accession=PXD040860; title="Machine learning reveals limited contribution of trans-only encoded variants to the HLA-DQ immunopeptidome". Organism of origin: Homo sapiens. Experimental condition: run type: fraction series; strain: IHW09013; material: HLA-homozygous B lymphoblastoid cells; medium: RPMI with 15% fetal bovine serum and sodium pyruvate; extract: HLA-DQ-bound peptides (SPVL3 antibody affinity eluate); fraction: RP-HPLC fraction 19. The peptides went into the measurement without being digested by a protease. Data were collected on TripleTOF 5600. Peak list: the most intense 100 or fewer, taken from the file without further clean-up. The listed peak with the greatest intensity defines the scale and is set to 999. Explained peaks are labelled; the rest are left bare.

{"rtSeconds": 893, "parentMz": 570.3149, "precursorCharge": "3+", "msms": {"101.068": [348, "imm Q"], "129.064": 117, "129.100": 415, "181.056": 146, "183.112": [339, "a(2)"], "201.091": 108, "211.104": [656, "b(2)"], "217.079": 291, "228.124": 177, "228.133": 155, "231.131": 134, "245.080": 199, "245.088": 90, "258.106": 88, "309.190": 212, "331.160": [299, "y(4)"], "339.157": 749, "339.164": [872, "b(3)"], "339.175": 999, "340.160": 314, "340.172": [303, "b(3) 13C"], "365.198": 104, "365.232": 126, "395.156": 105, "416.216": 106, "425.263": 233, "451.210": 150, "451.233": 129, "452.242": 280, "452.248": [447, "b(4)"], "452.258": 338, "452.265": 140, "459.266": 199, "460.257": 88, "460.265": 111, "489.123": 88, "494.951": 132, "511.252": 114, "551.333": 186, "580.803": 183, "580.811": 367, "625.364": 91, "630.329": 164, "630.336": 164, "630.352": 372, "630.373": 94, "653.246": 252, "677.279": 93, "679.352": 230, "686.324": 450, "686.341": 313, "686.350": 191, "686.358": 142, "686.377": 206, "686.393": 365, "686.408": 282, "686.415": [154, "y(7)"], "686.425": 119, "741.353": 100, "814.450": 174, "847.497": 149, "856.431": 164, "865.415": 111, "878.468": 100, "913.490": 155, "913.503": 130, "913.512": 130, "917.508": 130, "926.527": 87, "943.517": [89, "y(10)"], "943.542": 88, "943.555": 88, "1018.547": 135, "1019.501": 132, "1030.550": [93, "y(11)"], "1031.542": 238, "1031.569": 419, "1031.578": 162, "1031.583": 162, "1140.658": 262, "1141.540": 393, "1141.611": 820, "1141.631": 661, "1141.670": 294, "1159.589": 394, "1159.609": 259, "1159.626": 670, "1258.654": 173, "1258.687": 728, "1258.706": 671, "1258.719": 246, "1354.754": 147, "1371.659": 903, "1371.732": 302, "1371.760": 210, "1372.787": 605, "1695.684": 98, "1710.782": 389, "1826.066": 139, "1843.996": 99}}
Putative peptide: (pyro)-QVQLVQSGAEVKKPGAS (99%)
Mods: cyclisation to pyroglutamate on the N-terminus
Formula: C74H125N21O25
Precursor error: +4.3 ppm
Explained intensity: 14%
Cleavages seen: 7 of 16
Residues the ladder does not order: Q1-V2, V5-Q6, G8-E10, V11-K13, P14-S17